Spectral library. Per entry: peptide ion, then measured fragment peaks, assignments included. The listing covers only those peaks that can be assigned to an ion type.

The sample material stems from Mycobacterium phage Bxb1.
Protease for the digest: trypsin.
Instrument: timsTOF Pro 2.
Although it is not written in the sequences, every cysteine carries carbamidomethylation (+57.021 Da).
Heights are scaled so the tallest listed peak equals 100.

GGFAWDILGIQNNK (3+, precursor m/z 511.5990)
262.114 10 b3
305.158 4 a4
333.153 12 b4
356.190 7 int. IQN
373.151 11 int. AWD
375.196 27 y3
486.224 12 y4-NH3
503.259 23 y4
520.219 21 int. FAWD
616.340 9 y5
634.260 28 b6
656.331 5 y6-NH3
673.360 100 y6
747.348 17 b7
769.417 4 y7-NH3
786.441 14 y7
Chance of being right: 0.99

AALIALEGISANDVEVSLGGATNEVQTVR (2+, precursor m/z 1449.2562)
274.188 18 y2
314.169 8 int. ALE
375.228 23 y3
440.286 25 b5
503.287 45 y4
553.372 14 b6
602.360 18 y5
682.407 69 b7
711.433 8 a8
739.429 10 b8
845.444 45 y7
852.516 100 b9
939.544 46 b10
946.479 26 y8
992.568 16 b11-H2O
1010.585 9 b11
1017.542 11 y9
1074.550 20 y10
1124.631 31 b12
1131.576 69 y11
1244.655 26 y12
1321.675 7 y26++
1331.685 49 y13
1338.716 25 b14
1430.752 12 y14
1440.762 29 prec-NH3++
1566.818 10 b16
Chance of being right: 0.99

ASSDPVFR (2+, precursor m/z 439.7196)
290.094 2 int. SSD
305.157 2 y2-NH3
322.185 1 y2
343.125 3 b4-H2O
361.130 1 b4
421.253 4 y3
500.295 3 y4-H2O
501.281 7 y4-NH3
518.306 100 y4
633.332 16 y5
702.359 1 y6-H2O
720.363 22 y6
789.379 3 y7-H2O
807.397 18 y7
Chance of being right: 0.99